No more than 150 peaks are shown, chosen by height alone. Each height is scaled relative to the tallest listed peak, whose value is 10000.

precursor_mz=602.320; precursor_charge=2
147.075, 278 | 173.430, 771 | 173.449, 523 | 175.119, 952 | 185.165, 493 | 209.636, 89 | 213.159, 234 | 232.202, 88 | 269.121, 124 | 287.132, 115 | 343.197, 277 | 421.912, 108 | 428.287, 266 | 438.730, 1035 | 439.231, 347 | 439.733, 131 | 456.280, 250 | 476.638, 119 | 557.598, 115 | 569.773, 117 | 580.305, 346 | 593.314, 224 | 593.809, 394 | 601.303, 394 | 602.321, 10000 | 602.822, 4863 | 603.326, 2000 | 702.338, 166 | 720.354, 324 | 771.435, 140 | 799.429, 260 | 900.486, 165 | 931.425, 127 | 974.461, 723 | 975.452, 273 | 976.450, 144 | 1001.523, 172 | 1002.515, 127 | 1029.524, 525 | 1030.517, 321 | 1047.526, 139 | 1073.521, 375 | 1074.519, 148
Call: IVDRESVTER, 99%
Modified residues: none; Molecular formula: C49H86N16O19; Theoretical neutral mass: 1202.6255 Da; Explained intensity: 83%; Protein: Transcriptional regulator, LacI family (ccpA, Q18AR8); Residues: 327-336; Protein's organism: Clostridioides difficile; Precursor neutral mass: 1202.625 Da; Order not shown by the fragments: I1-V2, E5-V7
Annotated peaks:
- 175.119: y1
- 185.165: a2
- 213.159: b2
- 287.132: y2-NH3
- 438.730: y7^2+
- 439.231: y7^2+ isotope
- 439.733: y7^2+ 2nd isotope
- 593.314: precursor-H2O^2+
- 593.809: precursor-NH3^2+
- 602.321: precursor^2+
- 602.822: precursor^2+ isotope
- 603.326: precursor^2+ 2nd isotope
- 702.338: y6-H2O
- 720.354: y6
- 771.435: a7
- 799.429: b7
- 900.486: b8
- 974.461: y8-NH3
- 1001.523: a9
- 1029.524: b9
- 1073.521: y9-NH3
- 1074.519: y9-NH3 isotope

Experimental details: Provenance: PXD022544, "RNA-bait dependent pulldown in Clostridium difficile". The sample comes from Clostridioides difficile 630. Sample conditions: strain: 630; material: cell lysate; extract: RNA-bait pull-down eluate (streptavidin beads). Digestion: trypsin. These are HCD spectra acquired on Orbitrap Fusion.